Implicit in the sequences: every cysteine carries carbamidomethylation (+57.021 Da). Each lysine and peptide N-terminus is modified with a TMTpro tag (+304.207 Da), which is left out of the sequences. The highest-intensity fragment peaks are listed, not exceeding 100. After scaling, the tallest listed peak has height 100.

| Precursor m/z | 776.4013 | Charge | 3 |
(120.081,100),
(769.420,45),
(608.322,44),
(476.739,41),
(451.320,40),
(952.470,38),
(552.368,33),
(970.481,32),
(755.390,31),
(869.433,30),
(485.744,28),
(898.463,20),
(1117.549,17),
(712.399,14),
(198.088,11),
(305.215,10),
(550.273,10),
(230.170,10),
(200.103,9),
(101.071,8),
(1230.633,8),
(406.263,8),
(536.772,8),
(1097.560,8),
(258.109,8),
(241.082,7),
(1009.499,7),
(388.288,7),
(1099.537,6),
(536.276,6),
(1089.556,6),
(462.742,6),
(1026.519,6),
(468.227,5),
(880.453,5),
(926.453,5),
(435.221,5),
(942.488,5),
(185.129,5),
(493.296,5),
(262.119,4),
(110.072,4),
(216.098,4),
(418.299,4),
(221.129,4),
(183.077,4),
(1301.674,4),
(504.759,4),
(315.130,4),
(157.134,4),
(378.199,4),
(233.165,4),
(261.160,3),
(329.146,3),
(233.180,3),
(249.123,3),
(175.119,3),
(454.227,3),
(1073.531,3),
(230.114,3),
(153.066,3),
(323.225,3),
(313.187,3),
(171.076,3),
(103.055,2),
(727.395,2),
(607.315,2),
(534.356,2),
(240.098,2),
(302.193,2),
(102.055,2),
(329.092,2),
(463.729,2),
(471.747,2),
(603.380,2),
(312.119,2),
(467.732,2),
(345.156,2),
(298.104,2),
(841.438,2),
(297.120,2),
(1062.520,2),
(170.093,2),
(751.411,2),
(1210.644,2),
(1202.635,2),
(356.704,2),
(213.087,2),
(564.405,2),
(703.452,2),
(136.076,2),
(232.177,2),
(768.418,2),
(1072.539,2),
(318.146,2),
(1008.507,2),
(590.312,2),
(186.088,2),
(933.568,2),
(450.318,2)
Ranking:
1) TSDFNTFLAQEGCTK (very high)
Mods: only the fixed ones | Formula: C89[13C]14H161N21[15N]4O33S | Theoretical neutral mass: 2326.1760 Da | Backbone bonds with an ion: 14 of 14 | Organism: Homo sapiens | Observed mass: 2326.182 Da
Assigned peaks:
imm(Q) 101.071
imm(E) 102.055
imm(F) 120.081
internal LA-CO 157.134
internal LA 185.129
internal NT-H2O 198.088
internal AQ 200.103
internal NT 216.098
internal TF-CO 221.129
internal QE-CO 230.114
internal FL-CO 233.165
internal QE-H2O 240.098
internal TF 249.123
internal QE 258.109
internal FL 261.160
internal FN 262.119
internal QEG-H2O 297.120
whole tag 305.215
internal LAQ 313.187
internal QEG 315.130
internal AQE 329.146
y3++ 356.704
b1 406.263
y1 451.320
b2 493.296
y6-H2O++ 504.759
y2-H2O 534.356
y2 552.368
b3-H2O 590.312
b3 608.322
y3 712.399
a4 727.395
y4-H2O 751.411
b4 755.390
y4 769.420
a5 841.438
b5 869.433
y5-H2O 880.453
y5 898.463
a6 942.488
b6-H2O 952.470
b6 970.481
y6-H2O 1008.507
y6-NH3 1009.499
y6 1026.519
a7 1089.556
y7 1097.560
b7-H2O 1099.537
b7 1117.549
a8 1202.635
y8 1210.644
b8 1230.633
b9 1301.674

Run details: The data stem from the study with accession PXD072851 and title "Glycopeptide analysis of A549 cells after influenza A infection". Recorded for this sample: organism: Homo sapiens; influenza A virus; strain: A549; material: cells; fraction: F14. Proteolysis was carried out with trypsin. How were the ions fragmented? By HCD.